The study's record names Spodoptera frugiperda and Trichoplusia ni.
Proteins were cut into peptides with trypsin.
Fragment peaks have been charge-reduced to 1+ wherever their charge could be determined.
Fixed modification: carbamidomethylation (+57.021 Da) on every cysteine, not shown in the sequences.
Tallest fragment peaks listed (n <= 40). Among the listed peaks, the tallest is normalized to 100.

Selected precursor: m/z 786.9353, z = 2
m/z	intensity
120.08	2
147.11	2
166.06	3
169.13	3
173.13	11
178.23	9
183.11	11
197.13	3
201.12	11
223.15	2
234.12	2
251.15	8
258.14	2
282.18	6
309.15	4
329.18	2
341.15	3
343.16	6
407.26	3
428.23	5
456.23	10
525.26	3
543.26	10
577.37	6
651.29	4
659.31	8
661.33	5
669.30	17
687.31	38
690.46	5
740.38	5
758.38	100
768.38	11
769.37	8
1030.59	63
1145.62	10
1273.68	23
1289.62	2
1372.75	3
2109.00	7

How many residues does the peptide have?
15 amino acid residues.

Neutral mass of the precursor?
By the relation M = (m/z − 1.00728) × 2, M is 1571.856 Da.

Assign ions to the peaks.
y1 +K 147.11
y3 +FI 407.26
y5 +GI 577.37
y6 +L 690.46
y9 +PQD 1030.59
y10 +D 1145.62
y12 +GA 1273.68
y13 +V 1372.75
b2 +VT 201.12
b8 768.38
b2-H2O 183.11
b3-H2O 282.18
b6-H2O 525.26
a2 173.13
internal TVG 258.14
internal TVGA 329.18
internal DPQ 341.15
internal VGAD 343.16
imm. F 120.08

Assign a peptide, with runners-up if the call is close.
VTVGADPQDLGIFIK (99%)

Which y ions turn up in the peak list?
y1, y3, y5, y6, y9, y10, y12 and y13.

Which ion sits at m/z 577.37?
You are looking at y5 at m/z 577.37, which corresponds to the last 5 residues (GIFIK), charge 1+.

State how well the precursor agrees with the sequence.
Computed m/z 786.9352, giving +0.1 ppm error.

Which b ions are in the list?
b2 and b8.